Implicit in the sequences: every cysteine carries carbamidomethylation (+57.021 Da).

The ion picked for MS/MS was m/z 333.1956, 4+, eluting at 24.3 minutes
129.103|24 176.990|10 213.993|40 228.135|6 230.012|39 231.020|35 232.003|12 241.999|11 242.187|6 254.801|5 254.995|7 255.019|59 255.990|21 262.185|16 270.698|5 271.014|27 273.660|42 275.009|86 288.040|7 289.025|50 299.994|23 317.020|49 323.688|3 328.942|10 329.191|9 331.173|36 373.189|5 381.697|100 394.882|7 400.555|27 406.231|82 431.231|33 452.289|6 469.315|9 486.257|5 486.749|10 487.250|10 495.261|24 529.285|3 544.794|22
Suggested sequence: LKVQVTDTNRR (almost certain)
Mods: none | Share of listed intensity explained: 43% | Bonds covered: 7 of 10 | Organism: Homo sapiens | Measured neutral mass: 1328.753 Da | Order taken from the database: T8-R11
Matched peaks: VQ internal (228.135) | b2 (242.187) | y6+++ (254.801) | y4++ (273.660) | precursor-NH3++++ (328.942) | precursor-NH3++++ iso1 (329.191) | y5++ (331.173) | y6++ (381.697) | y10+++ (406.231) | y7++ (431.231) | b4-NH3 (452.289) | b4 (469.315) | y8-H2O++ (486.257) | y8-NH3++ (486.749) | y8-NH3++ iso1 (487.250) | y8++ (495.261) | y4-NH3 (529.285) | y9++ (544.794)

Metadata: Organism of origin: Homo sapiens. The protein sample was treated with trypsin for digestion. Which fragmentation method? HCD.